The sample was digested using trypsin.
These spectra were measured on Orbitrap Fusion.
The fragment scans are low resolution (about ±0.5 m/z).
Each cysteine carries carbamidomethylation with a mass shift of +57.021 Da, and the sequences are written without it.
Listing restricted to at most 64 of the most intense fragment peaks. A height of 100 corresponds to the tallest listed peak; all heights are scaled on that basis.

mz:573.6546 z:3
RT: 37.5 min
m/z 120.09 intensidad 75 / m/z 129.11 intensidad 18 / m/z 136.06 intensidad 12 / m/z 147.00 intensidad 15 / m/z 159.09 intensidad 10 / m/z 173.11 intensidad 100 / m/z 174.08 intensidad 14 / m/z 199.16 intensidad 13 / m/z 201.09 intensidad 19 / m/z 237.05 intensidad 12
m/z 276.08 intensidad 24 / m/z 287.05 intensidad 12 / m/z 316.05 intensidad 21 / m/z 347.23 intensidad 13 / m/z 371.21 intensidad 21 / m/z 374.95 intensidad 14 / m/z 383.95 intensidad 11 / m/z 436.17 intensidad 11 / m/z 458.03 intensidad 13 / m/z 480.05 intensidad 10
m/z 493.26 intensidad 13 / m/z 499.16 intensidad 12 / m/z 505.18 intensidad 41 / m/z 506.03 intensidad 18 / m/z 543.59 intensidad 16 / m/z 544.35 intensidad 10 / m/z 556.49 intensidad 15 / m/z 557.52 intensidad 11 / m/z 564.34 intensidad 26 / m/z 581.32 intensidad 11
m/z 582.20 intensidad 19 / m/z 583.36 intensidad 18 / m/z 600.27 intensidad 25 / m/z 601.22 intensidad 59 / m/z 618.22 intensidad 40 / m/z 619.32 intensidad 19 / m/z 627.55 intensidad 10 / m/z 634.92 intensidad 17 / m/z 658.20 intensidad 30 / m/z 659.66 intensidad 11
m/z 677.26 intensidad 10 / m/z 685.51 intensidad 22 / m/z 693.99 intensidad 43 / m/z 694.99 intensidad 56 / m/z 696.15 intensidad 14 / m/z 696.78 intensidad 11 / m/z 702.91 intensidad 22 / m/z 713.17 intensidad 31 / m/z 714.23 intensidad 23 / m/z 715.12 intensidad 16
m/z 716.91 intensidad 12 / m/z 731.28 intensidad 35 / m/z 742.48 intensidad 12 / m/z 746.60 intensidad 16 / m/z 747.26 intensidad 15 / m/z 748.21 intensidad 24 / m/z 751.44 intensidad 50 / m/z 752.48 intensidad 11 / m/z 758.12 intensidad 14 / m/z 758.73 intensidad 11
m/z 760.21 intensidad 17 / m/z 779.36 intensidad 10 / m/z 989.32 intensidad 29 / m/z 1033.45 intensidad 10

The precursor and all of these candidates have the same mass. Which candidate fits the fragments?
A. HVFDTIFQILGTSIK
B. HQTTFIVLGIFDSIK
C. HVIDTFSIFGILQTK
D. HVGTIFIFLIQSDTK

Choice A (HVFDTIFQILGTSIK).

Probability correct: 0.99
Explained peaks: 147.00 = y1 +K; 347.23 = y3 +SI; 505.18 = y5 +GT; 618.22 = y6 +L; 731.28 = y7 +I; 237.05 = b2 +HV; 383.95 = b3 +F; 499.16 = b4 +D; 713.17 = b6 +TI; 601.22 = y6-NH3; 582.20 = b5-H2O; 600.27 = b5 or y6-H2O; 120.09 = imm(F); 506.03 = y5 isotope; 619.32 = y6 isotope